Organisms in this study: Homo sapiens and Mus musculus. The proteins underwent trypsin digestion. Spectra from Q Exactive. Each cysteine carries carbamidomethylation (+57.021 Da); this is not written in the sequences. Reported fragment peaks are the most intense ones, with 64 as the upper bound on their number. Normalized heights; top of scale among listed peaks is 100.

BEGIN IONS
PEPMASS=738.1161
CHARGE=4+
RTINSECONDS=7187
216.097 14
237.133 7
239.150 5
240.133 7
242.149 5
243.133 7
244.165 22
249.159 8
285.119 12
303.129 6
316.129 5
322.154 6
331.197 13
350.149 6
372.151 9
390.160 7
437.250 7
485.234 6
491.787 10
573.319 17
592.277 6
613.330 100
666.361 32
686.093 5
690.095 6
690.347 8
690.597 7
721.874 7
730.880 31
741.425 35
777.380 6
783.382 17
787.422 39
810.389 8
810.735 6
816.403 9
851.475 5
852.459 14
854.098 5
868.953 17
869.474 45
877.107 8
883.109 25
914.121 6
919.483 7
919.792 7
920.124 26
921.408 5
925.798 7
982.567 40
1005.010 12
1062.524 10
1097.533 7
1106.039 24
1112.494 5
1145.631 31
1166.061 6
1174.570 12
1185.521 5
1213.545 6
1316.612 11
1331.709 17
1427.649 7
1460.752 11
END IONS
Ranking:
* SSQSIVHSNGNTYLEWYLQKPGQSPK picked at isotope +1	probable, 90%
Mods: none
Elemental formula: C131H198N36O42
Observed mass: 2948.435 Da (M+1 peak)
Labelled peaks:
613.33: y6
982.57: y9
787.42: y13++
741.43: y7
666.36: y11++
1145.63: y10
730.88: y12++
244.17: y2
868.95: y14++
1331.71: y11
573.32: y10++
852.46: y8-NH3
216.10: internal-SQ
331.20: y3
285.12: b3-H2O
1005.01: y17++
1460.75: y12
491.79: y9++
372.15: b4-H2O
437.25: internal-SIVH
919.48: y15++
237.13: internal-VH
721.87: y12-H2O++
390.16: b4
243.13: internal-LE
303.13: b3
322.15: internal-WY-CO
350.15: internal-WY
485.23: b5-H2O
592.28: internal-YLEW
316.13: internal-EW
851.48: y8-H2O
242.15: internal-LQ